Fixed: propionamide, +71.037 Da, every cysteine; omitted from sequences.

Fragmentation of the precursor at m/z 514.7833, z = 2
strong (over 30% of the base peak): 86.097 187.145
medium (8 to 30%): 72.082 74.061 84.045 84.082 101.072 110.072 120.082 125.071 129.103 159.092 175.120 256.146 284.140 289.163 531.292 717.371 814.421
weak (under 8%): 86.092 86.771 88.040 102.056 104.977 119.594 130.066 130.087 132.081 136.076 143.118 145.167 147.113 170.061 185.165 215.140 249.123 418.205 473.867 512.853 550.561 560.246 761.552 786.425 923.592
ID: TIPWLENR
Est. probability: 99%
Formula: C47H73N13O13
Calculated monoisotopic mass: 1027.5451 Da
Precursor error: +6.8 ppm
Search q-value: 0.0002
Residues the ladder does not order: T1-I2
Peak assignments:
L/I immonium: 86.097
a2: 187.145
y4: 531.292
y5: 717.371
y6: 814.421
int PW-CO: 256.146
int PW: 284.140
y1: 175.120
y2: 289.163
a1: 74.061
W immonium: 159.092
E-H2O immonium: 84.045
y3: 418.205
b2: 215.140
E immonium: 102.056

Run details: The analysed material came from Homo sapiens. Sample conditions: material: primary hepatic stellate cells; treatment: recombinant His-tagged TSG-6; time: 2 h; extract: anti-His tag co-immunoprecipitation. Digest: trypsin. The spectra come from Orbitrap Fusion, and fragmentation was by HCD.